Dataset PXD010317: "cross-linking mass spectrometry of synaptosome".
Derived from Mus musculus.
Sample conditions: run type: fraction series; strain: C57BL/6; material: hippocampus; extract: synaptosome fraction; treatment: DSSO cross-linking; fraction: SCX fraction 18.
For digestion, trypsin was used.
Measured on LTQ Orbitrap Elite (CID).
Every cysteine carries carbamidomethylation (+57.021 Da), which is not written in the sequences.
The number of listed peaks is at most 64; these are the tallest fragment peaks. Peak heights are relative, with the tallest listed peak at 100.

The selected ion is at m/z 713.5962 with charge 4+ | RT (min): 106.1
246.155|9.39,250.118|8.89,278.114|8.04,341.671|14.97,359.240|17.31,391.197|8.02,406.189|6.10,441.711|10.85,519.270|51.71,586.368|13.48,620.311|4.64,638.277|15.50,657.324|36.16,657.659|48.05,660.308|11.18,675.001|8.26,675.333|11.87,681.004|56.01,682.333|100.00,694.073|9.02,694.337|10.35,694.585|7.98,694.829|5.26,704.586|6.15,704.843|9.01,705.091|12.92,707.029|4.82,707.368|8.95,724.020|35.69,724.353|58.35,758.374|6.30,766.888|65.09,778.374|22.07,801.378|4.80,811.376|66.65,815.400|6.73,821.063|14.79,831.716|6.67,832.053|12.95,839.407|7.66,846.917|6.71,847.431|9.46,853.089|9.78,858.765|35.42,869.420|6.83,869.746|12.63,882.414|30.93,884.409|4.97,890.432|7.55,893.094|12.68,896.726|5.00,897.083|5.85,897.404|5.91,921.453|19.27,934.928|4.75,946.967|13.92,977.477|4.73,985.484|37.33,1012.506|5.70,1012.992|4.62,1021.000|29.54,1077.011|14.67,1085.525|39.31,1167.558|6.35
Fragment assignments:
mz,ion
246.16,y2
250.12,a2
278.11,b2
341.67,y5^2+
359.24,y3
391.20,b3
406.19,y6^2+
441.71,y7^2+
519.27,y4
638.28,internal PPDQAE
657.32,b16^3+
657.66,b16^3+ iso1
660.31,y11^2+
681.00,b17^3+
682.33,y5
724.02,b18^3+
724.35,b18^3+ iso1
758.37,b12-NH3^2+
766.89,b12^2+
778.37,b19^3+
811.38,y6
821.06,y20^3+
831.72,b20^3+
832.05,b20^3+ iso1
858.77,y21^3+
882.41,y7
893.09,b22^3+
921.45,b15^2+
985.48,b16^2+
1021.00,b17^2+
1077.01,b18-NH3^2+
1085.53,b18^2+
Match: NYITEDELRRELPPDQAEYCIAR
Confidence in the match: 99%
Lower-ranked matches: nothing close
Modifications: only the fixed ones
Theoretical neutral mass: 2850.3607 Da
Bond coverage: 11 of 22
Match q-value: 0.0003
Source protein: Alpha-actinin-1 (Actn1, Q7TPR4)
Taxon: Mus musculus
Residues whose order the peaks leave open: N1-Y2, T4-L12, P13-D15